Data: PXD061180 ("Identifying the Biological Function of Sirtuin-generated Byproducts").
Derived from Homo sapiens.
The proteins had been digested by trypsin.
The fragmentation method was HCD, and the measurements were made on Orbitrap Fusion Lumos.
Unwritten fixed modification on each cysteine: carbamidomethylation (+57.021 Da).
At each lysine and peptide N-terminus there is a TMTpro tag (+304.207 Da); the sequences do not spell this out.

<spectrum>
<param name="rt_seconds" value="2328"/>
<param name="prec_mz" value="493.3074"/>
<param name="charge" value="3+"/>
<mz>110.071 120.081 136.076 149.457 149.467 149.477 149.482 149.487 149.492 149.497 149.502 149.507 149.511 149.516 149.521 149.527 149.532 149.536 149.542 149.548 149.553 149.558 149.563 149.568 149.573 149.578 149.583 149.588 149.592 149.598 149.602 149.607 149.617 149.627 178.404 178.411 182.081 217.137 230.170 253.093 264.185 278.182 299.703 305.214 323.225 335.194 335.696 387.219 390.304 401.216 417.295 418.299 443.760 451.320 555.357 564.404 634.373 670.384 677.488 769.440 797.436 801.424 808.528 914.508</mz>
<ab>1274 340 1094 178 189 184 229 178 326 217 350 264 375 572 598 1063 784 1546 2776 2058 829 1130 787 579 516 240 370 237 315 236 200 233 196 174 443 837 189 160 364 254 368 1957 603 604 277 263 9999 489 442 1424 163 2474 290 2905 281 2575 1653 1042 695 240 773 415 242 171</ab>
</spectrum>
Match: LHDMILK
Probability: 90%
Also possible: LHDMIIK - 10%
Mass alone cannot separate the I and L versions.
PTMs: only the fixed ones | Molecular formula: C55[13C]14H118N12[15N]4O16S | Monoisotopic mass: 1476.8984 Da | Precursor error: +1.4 ppm | Backbone bonds with an ion: 6 of 6 | Measured neutral mass: 1476.900 Da | Stretches of unproven order: none
Peak assignments under the best match: 110.071: imm(H), 253.093: internal HD, 278.182: b2 2+, 305.214: tag ion, 335.696: b3 2+, 390.304: a1, 401.216: b4 2+, 418.299: b1, 451.320: y1, 555.357: b2, 564.404: y2, 670.384: b3, 677.488: y3, 801.424: b4, 808.528: y4, 914.508: b5